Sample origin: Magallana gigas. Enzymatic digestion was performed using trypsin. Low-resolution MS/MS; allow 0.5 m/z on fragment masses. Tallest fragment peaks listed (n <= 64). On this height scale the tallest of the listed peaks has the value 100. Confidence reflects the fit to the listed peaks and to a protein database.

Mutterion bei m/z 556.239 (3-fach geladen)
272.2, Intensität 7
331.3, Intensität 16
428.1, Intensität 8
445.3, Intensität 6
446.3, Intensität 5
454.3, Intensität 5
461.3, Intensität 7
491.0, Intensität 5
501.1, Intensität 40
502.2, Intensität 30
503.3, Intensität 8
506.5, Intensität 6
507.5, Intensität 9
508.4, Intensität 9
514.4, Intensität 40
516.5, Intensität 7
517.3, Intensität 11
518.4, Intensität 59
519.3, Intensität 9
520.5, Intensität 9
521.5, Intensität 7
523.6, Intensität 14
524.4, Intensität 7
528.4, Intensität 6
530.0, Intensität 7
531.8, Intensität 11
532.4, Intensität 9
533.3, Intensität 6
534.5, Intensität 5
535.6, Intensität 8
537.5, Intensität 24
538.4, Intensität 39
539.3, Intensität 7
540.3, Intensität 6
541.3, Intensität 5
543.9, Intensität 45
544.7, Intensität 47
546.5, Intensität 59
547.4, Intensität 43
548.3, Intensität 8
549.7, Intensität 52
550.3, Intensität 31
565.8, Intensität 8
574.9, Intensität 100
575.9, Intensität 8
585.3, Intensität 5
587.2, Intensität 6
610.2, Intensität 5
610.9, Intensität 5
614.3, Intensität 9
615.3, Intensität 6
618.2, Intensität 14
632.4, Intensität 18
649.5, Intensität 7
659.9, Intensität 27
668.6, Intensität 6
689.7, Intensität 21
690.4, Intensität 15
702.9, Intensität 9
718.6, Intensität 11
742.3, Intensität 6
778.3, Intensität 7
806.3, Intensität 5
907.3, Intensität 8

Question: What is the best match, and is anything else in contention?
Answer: QC[Carbamidomethyl]DDIKEC[Carbamidomethyl]TADSPK
Estimated probability: 0.99

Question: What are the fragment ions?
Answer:
- b2-NH3, 272.2
- y3, 331.3
- b4-H2O, 501.1
- y5, 517.3
- y9(2+), 518.4
- parent-H2O(3+), 550.3
- y10-H2O(2+), 565.8
- y10(2+), 574.9
- b5-H2O, 614.3
- y6, 618.2
- y11(2+) or b5, 632.4
- b11-H2O(2+), 659.9
- y12(2+), 689.7
- b6-H2O, 742.3
- y7, 778.3
- y8, 907.3

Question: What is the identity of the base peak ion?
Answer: You are looking at y10(2+) at m/z 574.9, which corresponds to the last 10 residues (IKECTADSPK), charge 2+.

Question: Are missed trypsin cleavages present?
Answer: 1 altogether: after K6.

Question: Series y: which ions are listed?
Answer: y3, y5, y6, y7, y8, y9, y10 and y12.